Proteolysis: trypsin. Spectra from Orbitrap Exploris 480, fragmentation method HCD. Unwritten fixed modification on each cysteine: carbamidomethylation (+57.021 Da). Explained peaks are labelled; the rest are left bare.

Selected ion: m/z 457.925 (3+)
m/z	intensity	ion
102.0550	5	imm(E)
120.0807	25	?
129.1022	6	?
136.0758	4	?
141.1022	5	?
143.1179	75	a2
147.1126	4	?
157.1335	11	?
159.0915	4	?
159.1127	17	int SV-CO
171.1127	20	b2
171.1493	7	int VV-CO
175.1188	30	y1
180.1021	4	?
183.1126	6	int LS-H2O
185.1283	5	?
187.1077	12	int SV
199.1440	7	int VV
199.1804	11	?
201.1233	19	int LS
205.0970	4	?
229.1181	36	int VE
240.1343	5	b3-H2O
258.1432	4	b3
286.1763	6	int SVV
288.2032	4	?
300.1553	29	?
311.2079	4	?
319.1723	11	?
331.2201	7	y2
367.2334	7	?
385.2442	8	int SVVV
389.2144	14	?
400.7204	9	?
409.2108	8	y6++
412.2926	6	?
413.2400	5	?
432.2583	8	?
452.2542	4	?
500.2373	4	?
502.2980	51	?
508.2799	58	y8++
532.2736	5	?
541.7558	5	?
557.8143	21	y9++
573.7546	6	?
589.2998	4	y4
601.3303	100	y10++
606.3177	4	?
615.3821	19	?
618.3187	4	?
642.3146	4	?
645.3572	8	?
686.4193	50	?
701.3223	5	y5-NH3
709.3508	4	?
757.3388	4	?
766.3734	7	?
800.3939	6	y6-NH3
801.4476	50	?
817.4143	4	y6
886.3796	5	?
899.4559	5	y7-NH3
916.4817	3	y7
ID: GLSVVVVEEERR
Confidence in the match: very strong, 99%
Alternatives: none close
Modified residues: none | Formula: C58H102N18O20 | Cleavages seen: 8 of 11 | Precursor neutral mass: 1370.753 Da | Stretches of unproven order: G1-L2, V7-E8